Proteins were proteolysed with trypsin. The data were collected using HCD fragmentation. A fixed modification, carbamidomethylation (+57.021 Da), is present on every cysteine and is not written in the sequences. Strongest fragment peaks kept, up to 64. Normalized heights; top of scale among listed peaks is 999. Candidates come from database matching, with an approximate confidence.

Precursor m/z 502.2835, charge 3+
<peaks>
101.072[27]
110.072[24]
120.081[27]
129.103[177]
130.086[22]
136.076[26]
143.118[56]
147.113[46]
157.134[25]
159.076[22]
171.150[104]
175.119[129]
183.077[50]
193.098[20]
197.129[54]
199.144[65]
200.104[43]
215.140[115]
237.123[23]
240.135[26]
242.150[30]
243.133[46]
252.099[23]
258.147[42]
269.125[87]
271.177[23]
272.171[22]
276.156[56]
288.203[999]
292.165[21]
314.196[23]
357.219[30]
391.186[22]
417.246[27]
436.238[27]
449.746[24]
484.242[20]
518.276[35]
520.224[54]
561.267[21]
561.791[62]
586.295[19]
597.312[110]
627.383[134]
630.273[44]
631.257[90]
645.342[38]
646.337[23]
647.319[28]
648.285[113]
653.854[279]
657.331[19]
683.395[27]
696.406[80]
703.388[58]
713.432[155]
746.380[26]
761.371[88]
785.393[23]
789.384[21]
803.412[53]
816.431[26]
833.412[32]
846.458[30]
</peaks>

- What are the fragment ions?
  175.12,y1
449.75,y8²⁺
518.28,y9²⁺
561.79,y10²⁺
597.31,y11²⁺
653.85,y12²⁺
436.24,y12³⁺
703.39,y13²⁺
199.14,b2
645.34,y12-NH3²⁺
171.15,a2
269.13,PNG internal
110.07,imm. H

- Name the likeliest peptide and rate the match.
  VVLASHLGRPNGER (99%)